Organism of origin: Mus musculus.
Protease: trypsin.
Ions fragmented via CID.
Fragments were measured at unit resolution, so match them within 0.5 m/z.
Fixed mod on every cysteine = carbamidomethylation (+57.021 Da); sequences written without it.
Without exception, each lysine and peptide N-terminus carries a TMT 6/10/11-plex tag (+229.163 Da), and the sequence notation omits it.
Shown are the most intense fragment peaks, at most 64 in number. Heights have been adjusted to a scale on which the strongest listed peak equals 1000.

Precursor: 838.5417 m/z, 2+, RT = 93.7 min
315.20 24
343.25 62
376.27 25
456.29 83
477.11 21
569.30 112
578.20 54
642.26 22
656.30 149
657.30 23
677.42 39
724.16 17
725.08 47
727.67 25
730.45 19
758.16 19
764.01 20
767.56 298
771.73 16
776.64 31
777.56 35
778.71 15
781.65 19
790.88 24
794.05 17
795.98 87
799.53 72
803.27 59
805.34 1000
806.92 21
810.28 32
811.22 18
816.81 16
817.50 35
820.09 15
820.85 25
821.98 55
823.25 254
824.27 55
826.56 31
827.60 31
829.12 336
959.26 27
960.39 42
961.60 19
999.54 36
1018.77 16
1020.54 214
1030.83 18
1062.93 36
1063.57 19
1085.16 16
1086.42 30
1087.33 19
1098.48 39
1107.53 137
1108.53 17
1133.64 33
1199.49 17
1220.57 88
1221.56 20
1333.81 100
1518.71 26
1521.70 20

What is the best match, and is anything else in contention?
- IILSPFVVTTK (prob. 0.99)

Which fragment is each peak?
315.20 a1; 343.25 b1; 376.27 y1; 456.29 b2; 477.11 y2; 569.30 b3; 578.20 y3; 656.30 b4; 657.30 b4 13C; 677.42 y4; 829.12 precursor-H2O 2+; 999.54 b7; 1020.54 y7; 1098.48 b8; 1107.53 y8; 1108.53 y8 13C; 1220.57 y9; 1221.56 y9 13C; 1333.81 y10

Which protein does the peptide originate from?
SH3 domain-binding protein 4 (Sh3bp4, Q921I6), residues 633 to 643.